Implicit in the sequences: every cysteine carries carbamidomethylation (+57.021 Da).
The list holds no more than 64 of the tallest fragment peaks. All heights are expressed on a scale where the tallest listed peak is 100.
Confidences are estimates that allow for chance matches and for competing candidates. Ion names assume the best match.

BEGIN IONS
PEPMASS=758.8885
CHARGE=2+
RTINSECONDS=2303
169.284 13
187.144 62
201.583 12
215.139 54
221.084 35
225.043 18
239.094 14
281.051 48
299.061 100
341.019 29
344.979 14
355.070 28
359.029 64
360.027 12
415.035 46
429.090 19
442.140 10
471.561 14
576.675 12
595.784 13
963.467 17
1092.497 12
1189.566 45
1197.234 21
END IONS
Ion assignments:
963.467  y8
1092.497  y9
1189.566  y10
215.139  b2
187.144  a2
Proposed peptide: TIIPEFSNAYSFK [0.90]
Modifications: none
Formula: C72H105N15O21
Error: +1.0 ppm
Explained intensity: 27%
Cleavages seen: 4 of 12

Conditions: Conditions of this sample: organism: Plasmodium falciparum. The proteins were cleaved with trypsin. How were the ions fragmented? By HCD.